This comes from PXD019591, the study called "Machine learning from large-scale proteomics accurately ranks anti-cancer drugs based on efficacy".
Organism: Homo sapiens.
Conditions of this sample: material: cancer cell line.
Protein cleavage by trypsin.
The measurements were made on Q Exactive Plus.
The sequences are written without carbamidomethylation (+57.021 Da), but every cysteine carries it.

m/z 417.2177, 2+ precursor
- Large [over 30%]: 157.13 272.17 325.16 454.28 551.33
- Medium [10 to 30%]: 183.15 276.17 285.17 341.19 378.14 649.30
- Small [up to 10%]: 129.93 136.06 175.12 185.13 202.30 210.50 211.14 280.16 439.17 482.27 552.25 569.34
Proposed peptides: {"ALPLS[Phospho]PR": 0.99}
PTMs: phosphorylation on S5; Molecular formula: C34H61N10O12P; Bonds covered: 5 of 6; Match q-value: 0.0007; Protein match: Cell division control protein 6 homolog (CDC6, Q99741); Organism: Homo sapiens; Observed mass: 832.421 Da
Labelled peaks: a2 157.13 | y1 175.12 | internal-LP-CO 183.15 | b2 185.13 | internal-LP 211.14 | y2 272.17 | y5-H3PO4++ 276.17 | y5++ 325.16 | y3-H3PO4 341.19 | internal-PLS[Phospho] 378.14 | y3 439.17 | y4-H3PO4 454.28 | y5-H3PO4 551.33 | y4 552.25 | y5 649.30